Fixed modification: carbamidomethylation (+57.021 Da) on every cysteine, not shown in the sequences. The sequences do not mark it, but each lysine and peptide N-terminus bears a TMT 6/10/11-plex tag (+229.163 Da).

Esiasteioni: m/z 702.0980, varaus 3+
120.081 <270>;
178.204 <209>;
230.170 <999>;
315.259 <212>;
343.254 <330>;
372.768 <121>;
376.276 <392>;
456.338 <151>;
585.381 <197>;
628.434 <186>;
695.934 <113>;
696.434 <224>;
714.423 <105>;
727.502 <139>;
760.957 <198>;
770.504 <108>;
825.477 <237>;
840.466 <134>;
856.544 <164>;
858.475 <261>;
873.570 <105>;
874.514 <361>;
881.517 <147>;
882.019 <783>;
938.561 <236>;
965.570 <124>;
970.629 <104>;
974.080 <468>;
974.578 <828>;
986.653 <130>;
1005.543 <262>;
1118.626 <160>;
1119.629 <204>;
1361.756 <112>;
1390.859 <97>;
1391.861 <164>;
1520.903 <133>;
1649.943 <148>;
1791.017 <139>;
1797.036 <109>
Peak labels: 120.081 imm. F, 230.170 cleaved tag, 315.259 a(1), 343.254 b(1), 372.768 y(4)^2+, 376.276 y(1), 456.338 b(2), 585.381 b(3), 628.434 y(3)-17, 695.934 y(10)^2+, 714.423 b(4), 727.502 y(4)-17, 840.466 b(6)-18, 856.544 y(5)-17, 858.475 b(6), 873.570 y(5), 881.517 y(13)^2+, 986.653 y(6), 1005.543 b(7), 1118.626 b(8), 1119.629 b(8) iso1, 1390.859 y(10)
Possible identities:
  ILEEGSFLLEVLRK | 99%
Modifications: only the fixed ones
Chemical formula: C92[13C]8H168N20[15N]2O26
Calculated mass: 2103.2709 Da
Mass error: +0.6 ppm
Bonds covered: 10 of 13
Source protein: Cytochrome P450 2F2 (Cyp2f2, P33267)
Taxon: Mus musculus
Measured neutral mass: 2103.272 Da

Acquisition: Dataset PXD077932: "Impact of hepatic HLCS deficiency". Taxon: Mus musculus. The sample: run type: fraction series; material: liver; genotype: Hlcs floxed; time: 24 h fasted; tmt mix: eGFP-injected control and iCre-injected Hlcs liver knockout; fraction: 12. The sample was digested using trypsin. Tandem mass spectra were obtained on Orbitrap Fusion Lumos by means of HCD fragmentation.